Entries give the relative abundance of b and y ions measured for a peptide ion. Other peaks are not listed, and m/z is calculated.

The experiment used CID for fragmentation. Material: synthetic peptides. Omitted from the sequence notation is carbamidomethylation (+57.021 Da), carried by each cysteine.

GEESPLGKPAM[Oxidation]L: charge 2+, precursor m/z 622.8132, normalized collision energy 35
187.071; 77 b2 | 279.137; 75 y2 | 316.114; 105 b3 | 350.174; 20 y3 | 373.217; 4 y7²⁺ | 399.703; 6 b8²⁺ | 403.146; 267 b4 | 421.744; 214 y8²⁺ | 447.227; 482 y4 | 448.230; 68 b9²⁺
465.260; 89 y9²⁺ | 500.199; 34 b5 | 529.781; 109 y10²⁺ | 557.266; 370 b11²⁺ | 575.322; 129 y5 | 594.302; 21 y11²⁺ | 613.283; 564 b6 | 632.344; 387 y6 | 670.304; 132 b7 | 745.428; 72 y7
798.399; 385 b8 | 842.480; 999 y8 | 895.452; 15 b9 | 929.512; 238 y9 | 966.489; 104 b10 | 1058.555; 36 y10 | 1113.525; 10 b11

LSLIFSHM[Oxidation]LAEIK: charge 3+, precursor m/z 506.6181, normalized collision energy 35
147.113; 2 y1 | 201.123; 85 b2 | 260.197; 56 y2 | 314.207; 33 b3 | 360.702; 2 y6²⁺ | 389.239; 6 y3 | 427.292; 42 b4 | 429.231; 26 y7²⁺ | 460.277; 14 y4 | 472.747; 54 y8²⁺
473.247; 27 b8²⁺ | 529.789; 10 b9²⁺ | 546.281; 231 y9²⁺ | 565.307; 15 b10²⁺ | 573.361; 16 y5 | 574.360; 13 b5 | 602.823; 416 y10²⁺ | 629.829; 44 b11²⁺ | 659.365; 999 y11²⁺ | 661.392; 9 b6
686.371; 3 b12²⁺ | 702.881; 413 y12²⁺ | 720.396; 9 y6 | 798.451; 1 b7 | 857.455; 2 y7 | 944.487; 4 y8 | 945.486; 9 b8 | 1058.570; 8 b9 | 1091.555; 3 y9 | 1129.607; 1 b10
1258.650; 1 b11

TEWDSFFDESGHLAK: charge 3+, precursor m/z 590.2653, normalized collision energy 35
218.150; 5 y2 | 231.098; 78 b2 | 263.161; 1 y5²⁺ | 306.677; 4 y6²⁺ | 331.234; 9 y3 | 371.198; 3 y7²⁺ | 417.177; 9 b3 | 428.712; 9 y8²⁺ | 468.293; 3 y4 | 502.246; 10 y9²⁺
525.314; 10 y5 | 532.204; 8 b4 | 575.780; 18 y10²⁺ | 612.346; 7 y6 | 619.236; 34 b5 | 619.296; 34 y11²⁺ | 676.810; 81 y12²⁺ | 741.389; 8 y7 | 766.304; 3 b6 | 769.849; 999 y13²⁺
776.323; 8 b13²⁺ | 811.842; 4 b14²⁺ | 834.370; 22 y14²⁺ | 856.416; 12 y8 | 913.373; 1 b7 | 1003.484; 4 y9 | 1150.553; 1 y10 | 1157.442; 1 b9 | 1237.585; 1 y11 | 1352.612; 1 y12

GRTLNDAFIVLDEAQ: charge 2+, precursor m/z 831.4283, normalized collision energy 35
315.178; 5 b3 | 347.156; 35 y3 | 428.262; 18 b4 | 462.183; 106 y4 | 494.764; 8 b9²⁺ | 542.305; 49 b5 | 544.298; 39 b10²⁺ | 575.267; 384 y5 | 600.840; 24 b11²⁺ | 657.331; 175 b6
658.354; 59 b12²⁺ | 674.336; 486 y6 | 722.875; 129 b13²⁺ | 728.369; 155 b7 | 758.394; 227 b14²⁺ | 787.420; 237 y7 | 802.918; 16 y14²⁺ | 875.437; 331 b8 | 934.488; 108 y8 | 988.521; 842 b9
1005.525; 56 y9 | 1087.589; 999 b10 | 1120.552; 14 y10 | 1200.674; 568 b11 | 1234.595; 13 y11 | 1315.700; 160 b12 | 1347.679; 4 y12 | 1444.743; 182 b13 | 1448.727; 16 y13 | 1515.780; 224 b14
1604.828; 1 y14

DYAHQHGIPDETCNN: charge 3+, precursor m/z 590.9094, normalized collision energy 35
244.100; 6 b4²⁺ | 247.104; 46 y2 | 279.098; 7 b2 | 350.135; 2 b3 | 376.659; 12 b6²⁺ | 405.170; 30 b7²⁺ | 407.134; 34 y3 | 461.712; 319 b8²⁺ | 487.194; 9 b4 | 508.182; 33 y4
510.238; 39 b9²⁺ | 567.752; 66 b10²⁺ | 578.738; 3 y10²⁺ | 615.252; 2 b5 | 632.273; 258 b11²⁺ | 637.225; 4 y5 | 642.767; 4 y11²⁺ | 682.797; 450 b12²⁺ | 711.297; 3 y12²⁺ | 746.815; 19 y13²⁺
752.252; 13 y6 | 752.311; 13 b6 | 762.812; 743 b13²⁺ | 809.333; 4 b7 | 819.834; 999 b14²⁺ | 828.347; 4 y14²⁺ | 849.304; 58 y7 | 922.417; 86 b8 | 962.388; 1 y8 | 1019.410; 1 y9
1019.469; 1 b9 | 1134.496; 2 b10 | 1263.539; 2 b11 | 1364.587; 1 b12

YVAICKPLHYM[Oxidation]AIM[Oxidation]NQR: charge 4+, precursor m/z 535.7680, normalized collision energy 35
152.092; 1 y2²⁺ | 175.119; 20 y1 | 209.114; 5 y3²⁺ | 263.139; 511 b2 | 282.632; 59 y4²⁺ | 303.178; 27 y2 | 334.176; 63 b3 | 339.174; 38 y5²⁺ | 361.532; 9 b9³⁺ | 368.197; 8 b6²⁺
374.692; 22 y6²⁺ | 399.183; 8 y9³⁺ | 415.886; 22 b10³⁺ | 417.220; 309 y3 | 447.260; 47 b4 | 448.210; 34 y7²⁺ | 464.898; 91 b11³⁺ | 469.229; 66 y11³⁺ | 473.265; 36 b8²⁺ | 488.577; 228 b12³⁺
529.742; 94 y8²⁺ | 541.794; 21 b9²⁺ | 564.256; 834 y4 | 565.271; 498 y13³⁺ | 575.284; 59 b14³⁺ | 598.271; 36 y9²⁺ | 602.965; 153 y14³⁺ | 607.291; 31 b5 | 613.298; 25 b15³⁺ | 623.326; 43 b10²⁺
626.644; 64 y15³⁺ | 654.813; 50 y10²⁺ | 655.984; 71 b16³⁺ | 659.667; 999 y16³⁺ | 677.340; 115 y5 | 696.844; 84 b11²⁺ | 703.339; 239 y11²⁺ | 732.362; 796 b12²⁺ | 735.386; 21 b6 | 748.377; 56 y6
767.387; 61 y12²⁺ | 788.904; 257 b13²⁺ | 832.439; 6 b7 | 847.402; 122 y13²⁺ | 862.422; 36 b14²⁺ | 895.412; 18 y7 | 903.944; 13 y14²⁺ | 919.444; 6 b15²⁺ | 939.463; 2 y15²⁺ | 945.523; 5 b8
983.473; 1 b16²⁺ | 1058.476; 2 y8 | 1082.582; 2 b9 | 1405.672; 2 y11

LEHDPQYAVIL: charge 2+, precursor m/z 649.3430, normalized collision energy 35
243.134; 4 b2 | 245.186; 143 y2 | 296.640; 1 b5²⁺ | 344.254; 16 y3 | 380.193; 5 b3 | 415.292; 10 y4 | 442.201; 7 b7²⁺ | 477.719; 121 b8²⁺ | 495.220; 17 b4 | 527.254; 976 b9²⁺
578.355; 14 y5 | 583.796; 999 b10²⁺ | 592.273; 3 b5 | 592.801; 4 y10²⁺ | 706.413; 1 y6 | 720.331; 28 b6 | 803.466; 15 y7 | 883.394; 38 b7 | 918.493; 3 y8 | 954.432; 79 b8
1053.500; 480 b9 | 1055.552; 7 y9 | 1166.584; 14 b10

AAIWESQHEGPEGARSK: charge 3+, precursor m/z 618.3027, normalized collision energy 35
231.145; 1 y4²⁺ | 234.145; 2 y2 | 256.166; 36 b3 | 259.656; 3 y5²⁺ | 372.704; 28 y7²⁺ | 390.246; 8 y3 | 401.214; 62 y8²⁺ | 442.245; 44 b4 | 461.283; 8 y4 | 462.222; 3 b8²⁺
465.736; 17 y9²⁺ | 518.305; 53 y5 | 526.743; 6 b9²⁺ | 534.265; 57 y10²⁺ | 555.254; 8 b10²⁺ | 571.287; 545 b5 | 598.294; 28 y11²⁺ | 603.781; 9 b11²⁺ | 647.347; 8 y6 | 658.320; 5 b6
668.302; 14 b12²⁺ | 706.332; 409 y13²⁺ | 732.331; 7 b14²⁺ | 744.400; 25 y7 | 786.378; 4 b7 | 799.371; 999 y14²⁺ | 801.421; 25 y8 | 810.382; 6 b15²⁺ | 853.898; 3 b16²⁺ | 855.913; 205 y15²⁺
891.432; 12 y16²⁺ | 923.437; 8 b8 | 930.464; 6 y9 | 1052.480; 17 b9 | 1067.523; 2 y10 | 1109.501; 18 b10 | 1206.554; 1 b11 | 1282.613; 1 y12

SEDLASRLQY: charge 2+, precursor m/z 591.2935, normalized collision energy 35
182.081; 59 y1 | 217.082; 58 b2 | 310.140; 85 y2 | 332.109; 131 b3 | 333.682; 1 y5²⁺ | 369.201; 5 y6²⁺ | 380.185; 6 b7²⁺ | 423.224; 114 y3 | 436.727; 53 b8²⁺ | 445.193; 186 b4
483.256; 55 y8²⁺ | 500.757; 999 b9²⁺ | 516.230; 131 b5 | 547.777; 9 y9²⁺ | 579.325; 66 y4 | 603.262; 23 b6 | 666.357; 273 y5 | 737.394; 225 y6 | 759.363; 212 b7 | 850.478; 36 y7
872.447; 298 b8 | 965.505; 95 y8 | 1000.506; 249 b9

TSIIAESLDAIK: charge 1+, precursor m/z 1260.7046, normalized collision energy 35
415.255; 58 b4 | 446.261; 247 y4 | 486.292; 260 b5 | 559.345; 209 y5 | 615.335; 258 b6 | 646.377; 999 y6 | 702.367; 81 b7 | 775.420; 404 y7 | 815.451; 240 b8 | 846.457; 663 y8
930.478; 551 b9 | 959.541; 407 y9 | 1001.515; 985 b10 | 1072.625; 209 y10 | 1114.599; 373 b11 | 1159.657; 101 y11

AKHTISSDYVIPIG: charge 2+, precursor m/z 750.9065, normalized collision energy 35
286.176; 392 y3 | 337.198; 3 b3 | 363.201; 1 b7²⁺ | 399.260; 54 y4 | 420.714; 4 b8²⁺ | 438.246; 5 b4 | 498.329; 7 y5 | 502.246; 4 b9²⁺ | 551.330; 54 b5 | 551.780; 54 b10²⁺
608.322; 66 b11²⁺ | 638.362; 22 b6 | 651.340; 4 y12²⁺ | 656.848; 172 b12²⁺ | 661.392; 16 y6 | 713.390; 436 b13²⁺ | 715.388; 22 y13²⁺ | 725.394; 16 b7 | 776.419; 5 y7 | 840.421; 31 b8
863.451; 4 y8 | 950.483; 31 y9 | 1003.484; 15 b9 | 1063.567; 5 y10 | 1102.553; 98 b10 | 1164.615; 2 y11 | 1215.637; 999 b11 | 1301.674; 9 y12 | 1312.690; 1 b12

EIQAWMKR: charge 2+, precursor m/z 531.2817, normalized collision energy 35
175.119; 186 y1 | 243.134; 88 b2 | 303.214; 175 y2 | 310.671; 16 y4²⁺ | 346.189; 47 y5²⁺ | 371.193; 146 b3 | 410.218; 652 y6²⁺ | 434.254; 541 y3 | 442.230; 116 b4 | 444.226; 9 b7²⁺
466.760; 710 y7²⁺ | 620.334; 789 y4 | 628.309; 90 b5 | 691.371; 999 y5 | 759.349; 87 b6 | 819.429; 804 y6 | 887.444; 35 b7 | 932.513; 7 y7

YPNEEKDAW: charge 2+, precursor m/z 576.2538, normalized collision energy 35
205.097; 149 y1 | 260.132; 5 y4²⁺ | 261.123; 75 b2 | 276.134; 57 y2 | 375.166; 25 b3 | 381.177; 8 b6²⁺ | 389.174; 5 y6²⁺ | 391.161; 9 y3 | 438.690; 16 b7²⁺ | 446.196; 51 y7²⁺
474.209; 213 b8²⁺ | 494.722; 999 y8²⁺ | 504.209; 77 b4 | 519.256; 61 y4 | 633.251; 41 b5 | 648.299; 161 y5 | 761.346; 65 b6 | 777.341; 85 y6 | 876.373; 61 b7 | 891.384; 262 y7
947.411; 324 b8 | 988.437; 69 y8

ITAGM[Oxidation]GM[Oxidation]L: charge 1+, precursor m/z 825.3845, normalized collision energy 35
279.137; 18 y2 | 286.176; 4 b3 | 336.159; 57 y3 | 343.198; 7 b4 | 483.194; 165 y4 | 490.233; 150 b5 | 540.216; 449 y5 | 547.254; 316 b6 | 611.253; 999 y6 | 694.290; 450 b7
712.300; 179 y7